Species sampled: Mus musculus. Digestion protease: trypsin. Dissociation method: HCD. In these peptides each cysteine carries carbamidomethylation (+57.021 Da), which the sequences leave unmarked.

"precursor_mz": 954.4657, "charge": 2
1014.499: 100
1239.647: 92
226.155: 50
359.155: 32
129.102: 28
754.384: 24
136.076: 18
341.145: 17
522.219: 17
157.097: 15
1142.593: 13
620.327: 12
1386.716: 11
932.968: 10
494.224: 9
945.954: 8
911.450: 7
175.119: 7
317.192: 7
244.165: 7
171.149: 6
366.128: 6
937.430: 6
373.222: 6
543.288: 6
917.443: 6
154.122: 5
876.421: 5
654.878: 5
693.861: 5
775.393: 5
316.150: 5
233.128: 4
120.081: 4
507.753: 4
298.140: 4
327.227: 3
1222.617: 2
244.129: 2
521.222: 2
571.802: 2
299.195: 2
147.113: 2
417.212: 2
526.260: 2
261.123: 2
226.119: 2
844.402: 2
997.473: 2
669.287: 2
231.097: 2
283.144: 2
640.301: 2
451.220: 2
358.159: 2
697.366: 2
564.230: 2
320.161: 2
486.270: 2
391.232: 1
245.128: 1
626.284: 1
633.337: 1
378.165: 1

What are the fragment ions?
175.119 -> y1; 317.192 -> y3; 543.288 -> y5; 754.384 -> y7; 917.443 -> y8; 1014.499 -> y9; 507.753 -> y9 2+; 1142.593 -> y10; 571.802 -> y10 2+; 1239.647 -> y11; 620.327 -> y11 2+; 1386.716 -> y12; 693.861 -> y12 2+; 775.393 -> y13 2+; 876.421 -> y15 2+; 157.097 -> b1; 244.129 -> b2; 359.155 -> b3; 522.219 -> b4; 669.287 -> b5; 526.260 -> y5-NH3; 640.301 -> y6-NH3; 997.473 -> y9-NH3; 1222.617 -> y11-NH3; 226.119 -> b2-H2O; 341.145 -> b3-H2O; 129.102 -> a1; 494.224 -> a4; 945.954 -> precursor-NH3 2+; 226.155 -> internal-PK; 233.128 -> internal-PY-CO; 245.128 -> internal-FP; 261.123 -> internal-PY; 298.140 -> internal-PEA; 366.128 -> internal-SDY; 373.222 -> internal-FPK; 486.270 -> internal-PKPY; 697.366 -> internal-PKPYPN; 120.081 -> imm. F; 136.076 -> imm. Y

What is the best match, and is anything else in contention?
[+43.0058]-LSDYFPKPYPNPEAAR (strong, 90%)